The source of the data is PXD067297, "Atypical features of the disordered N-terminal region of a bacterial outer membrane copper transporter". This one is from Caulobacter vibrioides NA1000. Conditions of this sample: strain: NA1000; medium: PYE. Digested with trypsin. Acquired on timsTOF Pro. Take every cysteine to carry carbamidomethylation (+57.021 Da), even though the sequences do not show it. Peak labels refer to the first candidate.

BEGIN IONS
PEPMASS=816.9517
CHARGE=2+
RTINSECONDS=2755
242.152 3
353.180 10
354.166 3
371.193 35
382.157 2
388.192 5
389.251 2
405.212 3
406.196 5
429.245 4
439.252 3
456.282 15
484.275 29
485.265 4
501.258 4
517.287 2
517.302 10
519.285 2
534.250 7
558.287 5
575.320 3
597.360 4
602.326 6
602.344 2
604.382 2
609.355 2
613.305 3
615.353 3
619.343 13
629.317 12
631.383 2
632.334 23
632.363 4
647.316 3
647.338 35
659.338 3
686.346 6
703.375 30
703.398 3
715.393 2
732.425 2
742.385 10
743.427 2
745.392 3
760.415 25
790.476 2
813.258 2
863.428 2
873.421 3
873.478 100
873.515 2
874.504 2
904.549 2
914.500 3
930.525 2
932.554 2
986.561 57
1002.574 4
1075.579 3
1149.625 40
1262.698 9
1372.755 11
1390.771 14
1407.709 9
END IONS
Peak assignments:
ion	m/z
y8	873.478
y9	986.561
y10	1149.625
b5	647.338
b3	371.193
y6	703.375
b4	484.275
b6	760.415
y5	632.334
a4	456.282
y12	1390.771
a5	619.343
b5-18	629.317
y12-18	1372.755
y4	517.302
b3-18	353.180
y11	1262.698
y6-17	686.346
y9-17^2	485.265
internal QLY	405.212
y10^2	575.320
b3-17	354.166
b8	930.525
y3	389.251
a6	732.425
First choice: LEQLYLGLADQTLR [99%]
Modifications: none | Elemental formula: C73H121N19O23 | Precursor error: +0.4 ppm | Organism: Caulobacter vibrioides | Observed mass: 1631.889 Da